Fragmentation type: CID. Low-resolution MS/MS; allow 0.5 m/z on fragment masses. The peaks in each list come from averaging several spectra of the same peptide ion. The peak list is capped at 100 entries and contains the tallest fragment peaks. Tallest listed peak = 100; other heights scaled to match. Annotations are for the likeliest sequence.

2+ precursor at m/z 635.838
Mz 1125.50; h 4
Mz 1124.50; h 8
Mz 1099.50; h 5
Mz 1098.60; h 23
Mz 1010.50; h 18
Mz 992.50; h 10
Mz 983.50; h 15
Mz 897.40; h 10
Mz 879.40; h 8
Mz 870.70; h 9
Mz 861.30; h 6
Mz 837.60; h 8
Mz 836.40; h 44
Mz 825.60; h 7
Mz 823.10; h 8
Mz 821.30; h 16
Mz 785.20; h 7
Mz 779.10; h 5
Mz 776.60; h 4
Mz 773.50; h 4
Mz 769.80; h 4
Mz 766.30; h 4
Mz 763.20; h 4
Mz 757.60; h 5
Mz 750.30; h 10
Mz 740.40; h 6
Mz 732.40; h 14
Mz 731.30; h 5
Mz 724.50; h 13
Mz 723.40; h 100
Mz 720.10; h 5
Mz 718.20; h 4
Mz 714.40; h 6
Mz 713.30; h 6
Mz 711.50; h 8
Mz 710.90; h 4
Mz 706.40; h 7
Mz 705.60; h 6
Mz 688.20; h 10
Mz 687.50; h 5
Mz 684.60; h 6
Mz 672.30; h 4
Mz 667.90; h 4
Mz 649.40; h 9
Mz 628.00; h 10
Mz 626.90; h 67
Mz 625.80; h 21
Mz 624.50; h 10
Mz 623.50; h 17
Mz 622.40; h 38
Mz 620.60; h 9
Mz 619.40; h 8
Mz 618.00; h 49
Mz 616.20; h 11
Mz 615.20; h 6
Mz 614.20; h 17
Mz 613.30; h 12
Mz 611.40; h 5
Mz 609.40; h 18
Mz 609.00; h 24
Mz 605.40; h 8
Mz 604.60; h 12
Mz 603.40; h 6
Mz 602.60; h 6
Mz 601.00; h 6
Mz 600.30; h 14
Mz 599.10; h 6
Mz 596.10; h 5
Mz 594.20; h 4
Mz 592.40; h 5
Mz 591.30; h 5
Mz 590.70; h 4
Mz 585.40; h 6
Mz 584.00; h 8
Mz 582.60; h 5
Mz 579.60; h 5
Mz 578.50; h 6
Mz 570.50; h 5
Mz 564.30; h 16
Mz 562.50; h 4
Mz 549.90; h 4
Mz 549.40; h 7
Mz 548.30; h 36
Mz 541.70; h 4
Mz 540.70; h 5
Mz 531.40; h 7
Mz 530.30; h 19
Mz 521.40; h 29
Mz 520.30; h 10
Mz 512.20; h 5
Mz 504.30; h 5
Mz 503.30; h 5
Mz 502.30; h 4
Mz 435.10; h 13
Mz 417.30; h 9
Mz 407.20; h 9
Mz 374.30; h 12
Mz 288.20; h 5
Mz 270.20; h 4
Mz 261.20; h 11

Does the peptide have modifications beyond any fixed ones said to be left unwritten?
Nope.

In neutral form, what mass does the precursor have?
1269.661 Da; that is (m/z − 1.00728) times 2.

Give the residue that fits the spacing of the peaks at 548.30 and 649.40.
Gap of 101.10 observed, consistent with residue mass 101.05 for threonine (T).

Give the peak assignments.
| m/z | ion |
|---|---|
| 261.20 | y2 |
| 374.30 | y3 |
| 521.40 | y4 |
| 622.40 | y5 |
| 723.40 | y6 |
| 836.40 | y7 |
| 983.50 | y8 |
| 1098.60 | y9 |
| 600.30 | y10++ |
| 288.20 | b3 |
| 435.10 | b4 |
| 548.30 | b5 |
| 649.40 | b6 |
| 750.30 | b7 |
| 897.40 | b8 |
| 1010.50 | b9 |
| 1124.50 | b10 |
| 503.30 | y4-H2O |
| 706.40 | y6-NH3 |
| 270.20 | b3-H2O |
| 530.30 | b5-H2O |
| 732.40 | b7-H2O |
| 879.40 | b8-H2O |
| 992.50 | b9-H2O |
| 407.20 | a4 |
| 520.30 | a5 |
| 626.90 | prec-H2O++ |
| 531.40 | b5-H2O M+1 |
| 549.40 | b5 M+1 |
| 623.50 | y5 M+1 |
| 724.50 | y6 M+1 |
| 837.60 | y7 M+1 |
| 1099.50 | y9 M+1 |
| 1125.50 | b10 M+1 |

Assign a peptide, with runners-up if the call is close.
ATDFITTFINK
Posterior probability: 0.99